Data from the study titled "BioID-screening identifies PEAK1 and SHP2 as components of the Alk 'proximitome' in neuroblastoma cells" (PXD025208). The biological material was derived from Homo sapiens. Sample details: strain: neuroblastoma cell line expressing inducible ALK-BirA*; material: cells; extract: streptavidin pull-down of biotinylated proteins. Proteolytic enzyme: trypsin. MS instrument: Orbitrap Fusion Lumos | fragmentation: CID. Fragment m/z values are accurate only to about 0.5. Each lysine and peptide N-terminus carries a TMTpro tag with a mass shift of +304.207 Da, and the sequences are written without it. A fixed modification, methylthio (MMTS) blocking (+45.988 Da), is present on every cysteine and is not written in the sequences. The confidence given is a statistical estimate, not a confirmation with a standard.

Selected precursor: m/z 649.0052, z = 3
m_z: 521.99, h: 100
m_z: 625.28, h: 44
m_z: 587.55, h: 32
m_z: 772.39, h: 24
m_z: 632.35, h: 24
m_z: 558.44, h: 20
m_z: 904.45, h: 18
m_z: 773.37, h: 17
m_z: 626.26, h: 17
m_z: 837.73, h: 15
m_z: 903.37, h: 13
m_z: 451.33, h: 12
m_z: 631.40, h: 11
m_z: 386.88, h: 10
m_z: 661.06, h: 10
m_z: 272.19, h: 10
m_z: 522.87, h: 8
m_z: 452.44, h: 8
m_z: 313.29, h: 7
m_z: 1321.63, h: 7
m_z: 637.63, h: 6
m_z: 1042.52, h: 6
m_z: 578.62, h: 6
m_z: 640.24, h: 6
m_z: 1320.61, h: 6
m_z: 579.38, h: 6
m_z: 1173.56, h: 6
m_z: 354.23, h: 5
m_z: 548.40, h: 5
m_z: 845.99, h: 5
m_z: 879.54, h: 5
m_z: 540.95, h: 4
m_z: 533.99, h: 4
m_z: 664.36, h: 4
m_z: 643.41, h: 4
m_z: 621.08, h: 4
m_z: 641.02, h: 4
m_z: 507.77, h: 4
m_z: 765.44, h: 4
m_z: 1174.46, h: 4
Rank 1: M[+15.9949]VLTNYMFPQQPR
P(correct): 99%
Formula: C81[13C]7H138N20[15N]2O23S2 | Precursor mass error: +0.8 ppm | Backbone bonds with an ion: 7 of 12 | Source protein: Erbin (ERBIN, Q96RT1) | Location: 420-432
Matched peaks:
m_z: 521.99, h: 100, ion: b6++
m_z: 625.28, h: 44, ion: y5+
m_z: 587.55, h: 32, ion: b7++
m_z: 772.39, h: 24, ion: y6+
m_z: 632.35, h: 24, ion: y10-H2O++
m_z: 558.44, h: 20, ion: none
m_z: 904.45, h: 18, ion: none
m_z: 773.37, h: 17, ion: none
m_z: 626.26, h: 17, ion: y5+ 13C
m_z: 837.73, h: 15, ion: b11++
m_z: 903.37, h: 13, ion: y7+
m_z: 451.33, h: 12, ion: none
m_z: 631.40, h: 11, ion: none
m_z: 386.88, h: 10, ion: y6++
m_z: 661.06, h: 10, ion: b8++
m_z: 272.19, h: 10, ion: y2+
m_z: 522.87, h: 8, ion: none
m_z: 452.44, h: 8, ion: none
m_z: 313.29, h: 7, ion: y5++
m_z: 1321.63, h: 7, ion: none
m_z: 637.63, h: 6, ion: none
m_z: 1042.52, h: 6, ion: b6+
m_z: 578.62, h: 6, ion: none
m_z: 640.24, h: 6, ion: none
m_z: 1320.61, h: 6, ion: b8+
m_z: 579.38, h: 6, ion: none
m_z: 1173.56, h: 6, ion: b7+
m_z: 354.23, h: 5, ion: none
m_z: 548.40, h: 5, ion: none
m_z: 845.99, h: 5, ion: none
m_z: 879.54, h: 5, ion: b5+
m_z: 540.95, h: 4, ion: none
m_z: 533.99, h: 4, ion: y8++
m_z: 664.36, h: 4, ion: b3+
m_z: 643.41, h: 4, ion: none
m_z: 621.08, h: 4, ion: none
m_z: 641.02, h: 4, ion: none
m_z: 507.77, h: 4, ion: none
m_z: 765.44, h: 4, ion: b4+
m_z: 1174.46, h: 4, ion: b7+ 13C